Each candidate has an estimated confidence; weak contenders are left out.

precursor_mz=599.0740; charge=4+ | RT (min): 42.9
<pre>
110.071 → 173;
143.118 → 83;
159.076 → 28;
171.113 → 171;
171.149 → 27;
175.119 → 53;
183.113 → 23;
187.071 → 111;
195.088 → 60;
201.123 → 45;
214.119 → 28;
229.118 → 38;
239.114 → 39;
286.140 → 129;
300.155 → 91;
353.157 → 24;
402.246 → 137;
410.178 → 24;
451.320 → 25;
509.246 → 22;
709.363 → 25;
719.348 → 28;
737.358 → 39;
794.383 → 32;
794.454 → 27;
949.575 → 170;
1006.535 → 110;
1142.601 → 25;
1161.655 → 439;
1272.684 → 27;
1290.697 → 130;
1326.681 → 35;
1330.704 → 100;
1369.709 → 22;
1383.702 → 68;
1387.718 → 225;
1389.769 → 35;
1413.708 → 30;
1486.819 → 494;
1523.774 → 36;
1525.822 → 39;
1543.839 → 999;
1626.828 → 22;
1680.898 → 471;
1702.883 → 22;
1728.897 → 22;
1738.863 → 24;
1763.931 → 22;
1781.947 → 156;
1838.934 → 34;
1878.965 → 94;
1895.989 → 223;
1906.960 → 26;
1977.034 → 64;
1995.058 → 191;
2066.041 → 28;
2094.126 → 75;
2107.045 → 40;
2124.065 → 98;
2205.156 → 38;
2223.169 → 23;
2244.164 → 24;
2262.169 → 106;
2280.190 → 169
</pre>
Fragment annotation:
| m/z | ion |
|---|---|
| 175.119 | y1 +R |
| 402.246 | y3 +NI |
| 949.575 | y5 +K(tmtpro)D |
| 1161.655 | y7 +PD |
| 1290.697 | y8 +E |
| 1389.769 | y9 +V |
| 1486.819 | y10 +P |
| 1543.839 | y11 +G |
| 1680.898 | y12 +H |
| 1781.947 | y13 +T |
| 1895.989 | y14 +N |
| 1995.058 | y15 +V |
| 2094.126 | y16 +V |
| 2223.169 | y17 +E |
| 2280.190 | y18 +G |
| 171.113 | b2 +LG |
| 300.155 | b3 +E |
| 1272.684 | y8-H2O |
| 1525.822 | y11-H2O |
| 1763.931 | y13-H2O |
| 1878.965 | y14-NH3 |
| 1977.034 | y15-H2O |
| 2205.156 | y17-H2O |
| 2262.169 | y18-H2O |
| 143.118 | a2 |
| 159.076 | GE-CO internal |
| 187.071 | GE internal |
| 195.088 | HG internal |
| 201.123 | EV-CO internal |
| 214.119 | VN internal |
| 229.118 | EV internal |
| 239.114 | TH internal |
| 286.140 | GEV internal |
| 353.157 | NTH internal |
| 410.178 | NTHG internal |
| 110.071 | imm. H |
Rank 1: LGEVVNTHGPVEPDK(tmtpro)DNIR
Confidence: near certain
Modifications: a TMTpro tag on K15
Calculated mass: 2392.2671 Da
Matched intensity: 81%
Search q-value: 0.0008
Organism: Rattus norvegicus
Measured neutral mass: 2392.267 Da
Residues whose order the peaks leave open: P13-D14, K15-D16, N17-I18

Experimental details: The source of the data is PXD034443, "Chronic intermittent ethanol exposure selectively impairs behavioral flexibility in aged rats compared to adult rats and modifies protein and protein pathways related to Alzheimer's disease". The biological material was derived from Rattus norvegicus. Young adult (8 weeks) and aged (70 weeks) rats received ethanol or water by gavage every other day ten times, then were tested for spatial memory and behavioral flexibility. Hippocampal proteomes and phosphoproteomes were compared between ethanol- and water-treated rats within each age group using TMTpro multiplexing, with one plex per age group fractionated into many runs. Sample conditions: material: hippocampus; time: young adult (8 weeks old at start); tmt mix: ethanol gavage and water gavage rats; fraction: 10. Proteins were cut into peptides with trypsin. Data were collected on Q Exactive HF.